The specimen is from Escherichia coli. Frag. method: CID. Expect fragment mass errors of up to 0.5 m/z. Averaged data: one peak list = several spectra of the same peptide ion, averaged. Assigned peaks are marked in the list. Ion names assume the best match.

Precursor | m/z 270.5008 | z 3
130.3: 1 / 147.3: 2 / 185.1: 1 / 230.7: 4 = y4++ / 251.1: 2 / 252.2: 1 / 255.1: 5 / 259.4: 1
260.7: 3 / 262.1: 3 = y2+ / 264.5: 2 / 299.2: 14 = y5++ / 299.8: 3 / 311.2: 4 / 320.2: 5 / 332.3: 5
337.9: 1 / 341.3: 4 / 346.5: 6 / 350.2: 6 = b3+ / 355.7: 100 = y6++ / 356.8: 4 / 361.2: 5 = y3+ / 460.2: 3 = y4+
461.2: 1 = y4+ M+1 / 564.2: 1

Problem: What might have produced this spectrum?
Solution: VIHVVDK - 99%

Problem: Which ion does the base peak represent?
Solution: The ion at m/z 355.7 is y6++, corresponding to the last 6 residues (IHVVDK), charge 2+.

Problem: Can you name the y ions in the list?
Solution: y2, y3, y4, y5 and y6.

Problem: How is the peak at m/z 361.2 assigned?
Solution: The peak at m/z 361.2 is assigned to y3+, which represents the last 3 residues (VDK), charge 1+.

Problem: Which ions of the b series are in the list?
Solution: b3.